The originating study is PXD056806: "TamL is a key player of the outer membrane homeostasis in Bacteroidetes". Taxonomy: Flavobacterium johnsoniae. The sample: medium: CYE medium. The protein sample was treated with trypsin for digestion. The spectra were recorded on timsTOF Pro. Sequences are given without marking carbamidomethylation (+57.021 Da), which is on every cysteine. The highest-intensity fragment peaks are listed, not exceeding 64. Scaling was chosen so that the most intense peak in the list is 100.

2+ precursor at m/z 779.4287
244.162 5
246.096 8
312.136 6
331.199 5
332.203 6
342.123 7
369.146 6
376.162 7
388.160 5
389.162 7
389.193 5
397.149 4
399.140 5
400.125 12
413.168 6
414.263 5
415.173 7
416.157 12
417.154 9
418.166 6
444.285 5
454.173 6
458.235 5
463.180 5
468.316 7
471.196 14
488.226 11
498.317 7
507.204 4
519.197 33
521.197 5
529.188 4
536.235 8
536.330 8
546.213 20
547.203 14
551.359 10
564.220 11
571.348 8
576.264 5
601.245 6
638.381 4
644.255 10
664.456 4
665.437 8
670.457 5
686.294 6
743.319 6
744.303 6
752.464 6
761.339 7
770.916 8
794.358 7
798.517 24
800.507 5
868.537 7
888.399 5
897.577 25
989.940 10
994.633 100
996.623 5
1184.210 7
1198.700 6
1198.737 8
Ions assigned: 244.162: y2, 246.096: b3, 331.199: y3, 342.123: b4-H2O, 376.162: GNGF internal, 389.162: a5, 399.140: b5-H2O, 400.125: b5-NH3, 417.154: b5, 444.285: y4, 546.213: b6-H2O, 547.203: b6-NH3, 551.359: PVGAIL internal, 564.220: b6, 571.348: y11 2+, 644.255: b7-NH3, 670.457: y6, 743.319: b8-NH3, 770.916: parent-NH3 2+, 798.517: y8, 888.399: b10, 897.577: y9, 994.633: y10, 1198.737: y12
Proposed peptide: GMGNGFPVGAILISPK
Confidence: secure
Modified residues: none; Molecular formula: C71H116N18O19S; Theoretical neutral mass: 1556.8385 Da; Bonds covered: 10 of 15; Stretches of unproven order: G1-G3, G9-A10, P15-K16